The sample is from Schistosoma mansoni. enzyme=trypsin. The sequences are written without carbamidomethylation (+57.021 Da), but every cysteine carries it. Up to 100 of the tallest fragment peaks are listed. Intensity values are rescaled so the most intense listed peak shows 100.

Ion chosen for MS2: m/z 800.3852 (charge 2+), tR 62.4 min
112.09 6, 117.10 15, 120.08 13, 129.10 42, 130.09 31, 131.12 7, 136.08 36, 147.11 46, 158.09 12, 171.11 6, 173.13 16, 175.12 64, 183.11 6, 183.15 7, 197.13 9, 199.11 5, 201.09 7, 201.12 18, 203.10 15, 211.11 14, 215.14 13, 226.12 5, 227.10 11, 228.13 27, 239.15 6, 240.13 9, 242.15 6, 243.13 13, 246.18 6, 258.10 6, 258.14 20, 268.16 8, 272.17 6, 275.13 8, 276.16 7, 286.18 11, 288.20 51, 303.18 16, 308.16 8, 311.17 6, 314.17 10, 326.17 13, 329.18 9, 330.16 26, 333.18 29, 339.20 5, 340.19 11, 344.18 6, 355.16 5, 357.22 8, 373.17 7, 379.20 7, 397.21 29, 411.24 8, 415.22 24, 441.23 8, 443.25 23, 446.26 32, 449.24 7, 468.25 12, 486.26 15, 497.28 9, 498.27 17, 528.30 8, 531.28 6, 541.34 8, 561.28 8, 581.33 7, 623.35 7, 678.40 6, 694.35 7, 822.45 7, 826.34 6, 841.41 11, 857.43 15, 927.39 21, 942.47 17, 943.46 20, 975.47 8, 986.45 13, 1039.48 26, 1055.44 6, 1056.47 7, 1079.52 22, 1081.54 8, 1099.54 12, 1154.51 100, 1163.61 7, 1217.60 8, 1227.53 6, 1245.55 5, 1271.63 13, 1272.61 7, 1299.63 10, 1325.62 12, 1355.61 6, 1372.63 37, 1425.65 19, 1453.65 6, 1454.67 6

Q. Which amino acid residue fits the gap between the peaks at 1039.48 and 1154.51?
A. They sit 115.03 apart, and that matches aspartate (D) (residue mass 115.03).

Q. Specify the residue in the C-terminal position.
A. Lysine (K)

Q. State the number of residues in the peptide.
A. 13 amino acid residues.

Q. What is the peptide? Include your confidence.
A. VQTYFREDDLGEK (0.99)

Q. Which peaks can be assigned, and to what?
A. 147.11 [y1], 276.16 [y2], 333.18 [y3], 446.26 [y4], 561.28 [y5], 1372.63 [y11], 228.13 [b2], 329.18 [b3], 1039.48 [b8], 1154.51 [b9], 1453.65 [b12], 129.10 [y1-H2O], 130.09 [y1-NH3], 258.14 [y2-H2O], 1355.61 [y11-NH3], 211.11 [b2-NH3], 311.17 [b3-H2O], 1425.65 [a12], 112.09 [immonium R-NH3], 120.08 [immonium F], 136.08 [immonium Y]

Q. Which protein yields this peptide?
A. Uncharacterized protein (A0A3Q0KJH5), residues 56 to 68; the same sequence is also encoded elsewhere (other genes: 1).

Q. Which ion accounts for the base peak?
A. The ion b9 accounts for m/z 1154.51: the first 9 residues (VQTYFREDD), charge 1+.

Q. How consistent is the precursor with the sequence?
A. Calc. m/z 800.3861, error -1.1 ppm.

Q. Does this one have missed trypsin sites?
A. 1, on the C-terminal side of R6.